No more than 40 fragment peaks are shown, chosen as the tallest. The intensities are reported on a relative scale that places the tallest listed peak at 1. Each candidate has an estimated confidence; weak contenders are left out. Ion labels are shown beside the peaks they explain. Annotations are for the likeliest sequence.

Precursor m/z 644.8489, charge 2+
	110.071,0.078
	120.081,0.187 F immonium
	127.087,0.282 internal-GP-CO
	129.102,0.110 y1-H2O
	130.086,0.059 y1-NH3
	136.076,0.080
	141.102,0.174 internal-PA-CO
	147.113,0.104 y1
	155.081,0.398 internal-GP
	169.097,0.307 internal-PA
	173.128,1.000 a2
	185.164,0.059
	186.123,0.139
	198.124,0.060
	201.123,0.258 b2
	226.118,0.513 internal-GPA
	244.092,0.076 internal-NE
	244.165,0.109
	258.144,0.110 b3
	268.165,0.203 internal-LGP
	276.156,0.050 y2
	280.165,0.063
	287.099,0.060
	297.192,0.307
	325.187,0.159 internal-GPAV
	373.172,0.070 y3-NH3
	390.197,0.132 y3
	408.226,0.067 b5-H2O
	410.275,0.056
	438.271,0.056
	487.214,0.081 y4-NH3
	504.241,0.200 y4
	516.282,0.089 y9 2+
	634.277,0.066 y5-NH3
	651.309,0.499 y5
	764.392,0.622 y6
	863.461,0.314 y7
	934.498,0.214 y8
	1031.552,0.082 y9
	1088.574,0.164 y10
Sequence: SLGPAVIFNNEK 99%
PTMs: none; Error: +0.7 ppm; Matched intensity: 86%; Cleavages seen: 10 of 11; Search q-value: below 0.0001; Measured neutral mass: 1287.683 Da; Residues the ladder does not order: S1-L2

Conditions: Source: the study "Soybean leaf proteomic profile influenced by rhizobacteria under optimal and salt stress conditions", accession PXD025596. Derived from Glycine max. Conditions of this sample: material: leaf; setting: growth chamber, vermiculite; time: 28 days after planting. Proteins were proteolysed with trypsin. Mass spectrometer: Q Exactive HF.